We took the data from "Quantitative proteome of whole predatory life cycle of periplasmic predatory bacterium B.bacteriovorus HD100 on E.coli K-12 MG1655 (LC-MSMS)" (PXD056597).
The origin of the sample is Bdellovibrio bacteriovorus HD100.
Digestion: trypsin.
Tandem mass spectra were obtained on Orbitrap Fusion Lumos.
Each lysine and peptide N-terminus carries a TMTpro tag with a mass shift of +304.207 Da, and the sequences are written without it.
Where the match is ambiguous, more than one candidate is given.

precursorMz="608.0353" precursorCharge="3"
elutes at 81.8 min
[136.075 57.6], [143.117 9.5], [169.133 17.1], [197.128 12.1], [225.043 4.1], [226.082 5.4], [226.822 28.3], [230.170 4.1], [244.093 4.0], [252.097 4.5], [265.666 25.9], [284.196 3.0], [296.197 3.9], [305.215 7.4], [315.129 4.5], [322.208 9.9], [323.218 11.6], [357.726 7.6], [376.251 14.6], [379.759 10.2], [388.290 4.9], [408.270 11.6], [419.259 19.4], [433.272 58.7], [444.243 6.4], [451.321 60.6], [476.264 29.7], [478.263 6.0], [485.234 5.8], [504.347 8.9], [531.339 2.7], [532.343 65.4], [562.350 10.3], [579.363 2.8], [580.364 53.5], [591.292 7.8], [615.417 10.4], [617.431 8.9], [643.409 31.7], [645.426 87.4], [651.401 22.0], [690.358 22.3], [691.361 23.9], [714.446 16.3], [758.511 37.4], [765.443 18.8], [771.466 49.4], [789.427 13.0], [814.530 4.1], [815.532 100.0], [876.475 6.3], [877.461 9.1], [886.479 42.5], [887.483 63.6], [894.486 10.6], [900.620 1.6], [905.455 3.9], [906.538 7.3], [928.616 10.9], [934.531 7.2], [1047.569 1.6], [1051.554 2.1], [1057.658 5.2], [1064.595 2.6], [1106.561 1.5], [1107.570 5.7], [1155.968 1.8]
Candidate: NLLLGIENAEK
Match confidence: confident
Elemental formula: C69[13C]14H142N16[15N]4O24; Bonds covered: 10 of 10; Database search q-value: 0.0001; Neutral mass: 1821.084 Da; Order not shown by the fragments: none
Matched peaks: 226.08 (int. EN-H2O); 244.09 (int. EN); 284.20 (int. LLG); 305.22 (intact tag); 315.13 (int. ENA); 419.26 (b(1)+); 451.32 (y(1)+); 504.35 (a(2)+); 532.34 (b(2)+); 562.35 (y(2)-H2O+); 580.36 (y(2)+); 617.43 (a(3)+); 645.43 (b(3)+); 651.40 (y(3)+); 758.51 (b(4)+); 765.44 (y(4)+); 815.53 (b(5)+); 876.48 (y(5)-H2O+); 877.46 (y(5)-NH3+); 894.49 (y(5)+); 900.62 (a(6)+); 928.62 (b(6)+); 1047.57 (y(7)-NH3+); 1057.66 (b(7)+); 1064.60 (y(7)+)
Looks chimeric with: AGPLAGYPVVDMGIR/3 at m/z 607.34, with 433.27 (b(2)+); 476.26 (y(4)+); 591.29 (y(5)+); 643.41 (b(4)+); 690.36 (y(6)+); 714.45 (b(5)+); 771.47 (b(6)+); 789.43 (y(7)+); 886.48 (y(8)+); 934.53 (b(7)+); 1106.56 (y(10)+)